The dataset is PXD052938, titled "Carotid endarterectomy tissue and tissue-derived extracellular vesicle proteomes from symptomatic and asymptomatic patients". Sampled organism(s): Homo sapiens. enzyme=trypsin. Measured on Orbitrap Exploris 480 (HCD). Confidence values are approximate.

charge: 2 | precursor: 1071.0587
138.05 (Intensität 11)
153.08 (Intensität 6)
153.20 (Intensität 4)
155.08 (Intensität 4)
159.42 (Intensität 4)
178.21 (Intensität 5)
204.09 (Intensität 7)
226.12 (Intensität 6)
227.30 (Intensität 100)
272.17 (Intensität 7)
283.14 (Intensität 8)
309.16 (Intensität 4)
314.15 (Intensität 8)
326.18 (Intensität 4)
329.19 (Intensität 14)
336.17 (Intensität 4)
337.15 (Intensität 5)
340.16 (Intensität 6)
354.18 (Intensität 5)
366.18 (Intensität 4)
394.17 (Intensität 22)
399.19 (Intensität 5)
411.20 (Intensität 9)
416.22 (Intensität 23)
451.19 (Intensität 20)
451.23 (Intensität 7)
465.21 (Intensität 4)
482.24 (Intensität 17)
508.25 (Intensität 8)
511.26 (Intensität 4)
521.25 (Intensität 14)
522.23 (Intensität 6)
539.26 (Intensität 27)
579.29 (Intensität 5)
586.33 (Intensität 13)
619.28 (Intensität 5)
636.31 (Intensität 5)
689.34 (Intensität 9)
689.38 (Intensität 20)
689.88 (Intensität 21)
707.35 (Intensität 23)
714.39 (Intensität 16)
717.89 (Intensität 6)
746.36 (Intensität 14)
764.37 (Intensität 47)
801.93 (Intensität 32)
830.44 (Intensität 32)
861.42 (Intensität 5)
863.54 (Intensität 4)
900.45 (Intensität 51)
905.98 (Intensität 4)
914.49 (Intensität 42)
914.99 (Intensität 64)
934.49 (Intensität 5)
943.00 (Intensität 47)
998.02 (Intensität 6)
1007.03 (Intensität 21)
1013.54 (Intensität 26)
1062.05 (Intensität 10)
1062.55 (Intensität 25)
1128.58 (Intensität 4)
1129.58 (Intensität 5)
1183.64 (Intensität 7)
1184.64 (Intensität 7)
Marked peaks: 272.17 [y2 +PR], 329.19 [y3 +G], 416.22 [y4 +S], 586.33 [y6 +GI], 714.39 [y7 +Q], 900.45 [y9 +GE], 1013.54 [y10 +I], 1183.64 [y12 +GL], 689.38 [y14 2+ +PP], 717.89 [y15 2+ +G], 801.93 [y17 2+ +PA], 830.44 [y18 2+ +G], 914.49 [y20 2+ +PA], 943.00 [y21 2+ +G], 1007.03 [y22 2+ +Q], 314.15 [b4], 411.20 [b5 +P], 482.24 [b6 +A], 539.26 [b7 +G], 636.31 [b8 +P], 707.35 [b9 +A], 764.37 [b10 +G], 861.42 [b11 +P], 1128.58 [b14 +PGL], 905.98 [y20-NH3 2+], 934.49 [y21-NH3 2+], 998.02 [y22-H2O 2+], 394.17 [b5-NH3], 465.21 [b6-NH3], 521.25 [b7-H2O], 522.23 [b7-NH3], 619.28 [b8-NH3], 689.34 [b9-H2O], 746.36 [b10-H2O], 511.26 [a7], 1062.05 [prec-H2O 2+], 1062.55 [prec-NH3 2+], 155.08 [internal GP], 226.12 [internal GPA], 283.14 [internal QGP], 309.16 [internal GPPG], 354.18 [internal AQGP], 451.23 [internal PAGPAG], 689.88 [y14 2+ 13C], 914.99 [y20 2+ 13C], 1129.58 [b14 13C], 1184.64 [y12 13C]
First choice: GAQGPAGPAGPPGLIGEQGISGPR (very high)
Elemental formula: C92H149N29O30 | Calculated mass: 2140.1025 Da | Precursor mass error: +0.2 ppm | Intensity explained: 79% | Protein: Collagen alpha-3(VI) chain (COL6A3, P12111) | Residues: 2228-2251 | Organism: Homo sapiens | Observed mass: 2140.103 Da | Order not shown by the fragments: G1-A2, G13-L14, G16-E17, G19-I20, P23-R24